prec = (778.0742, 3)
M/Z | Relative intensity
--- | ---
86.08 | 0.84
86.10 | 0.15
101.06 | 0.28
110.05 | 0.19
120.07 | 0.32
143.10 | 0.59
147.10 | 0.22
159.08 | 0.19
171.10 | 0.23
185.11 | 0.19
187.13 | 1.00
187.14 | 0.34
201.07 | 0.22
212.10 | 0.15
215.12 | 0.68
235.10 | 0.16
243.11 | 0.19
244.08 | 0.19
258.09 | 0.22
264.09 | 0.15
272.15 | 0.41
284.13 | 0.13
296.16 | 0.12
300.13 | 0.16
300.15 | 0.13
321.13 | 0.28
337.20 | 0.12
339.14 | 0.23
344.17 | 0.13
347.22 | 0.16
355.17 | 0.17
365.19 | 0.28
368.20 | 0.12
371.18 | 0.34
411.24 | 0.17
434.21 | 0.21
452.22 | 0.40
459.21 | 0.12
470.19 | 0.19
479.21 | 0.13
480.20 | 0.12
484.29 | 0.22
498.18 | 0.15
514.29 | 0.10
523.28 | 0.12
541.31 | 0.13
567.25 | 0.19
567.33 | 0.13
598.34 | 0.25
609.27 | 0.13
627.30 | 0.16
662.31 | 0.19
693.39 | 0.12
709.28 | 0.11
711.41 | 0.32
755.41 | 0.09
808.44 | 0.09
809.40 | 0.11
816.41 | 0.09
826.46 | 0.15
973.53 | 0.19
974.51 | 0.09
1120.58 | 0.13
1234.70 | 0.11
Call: TLGIEAIGIDDNFFDLGGHSLK (probable)
Molecular formula: C105H162N26O34 | Monoisotopic mass: 2331.1747 Da | Intensity explained: 15% | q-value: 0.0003 | Protein: Surfactin synthase subunit 2 (srfAB, Q04747) | Residues: 2021-2042 | Observed mass: 2331.201 Da | Order not shown by the fragments: T1-E5, A6-G8, I9-N12, F14-D15, H19-K22
Fragment assignments:
immonium L/I: 86.10
a2+: 187.14
y4+: 484.29
b5+: 514.29
y5+: 541.31
y6+: 598.34
y7+: 711.41
b8+: 755.41
y8-H2O+: 808.44
y15-NH3++: 809.40
y9+: 973.53
y10+: 1120.58

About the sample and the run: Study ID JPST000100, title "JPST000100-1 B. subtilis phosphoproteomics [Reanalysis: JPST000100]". Sample source (organism): Bacillus subtilis. Conditions of this sample: extract: phosphopeptide enrichment. The digestion used trypsin. MS used: TripleTOF 5600.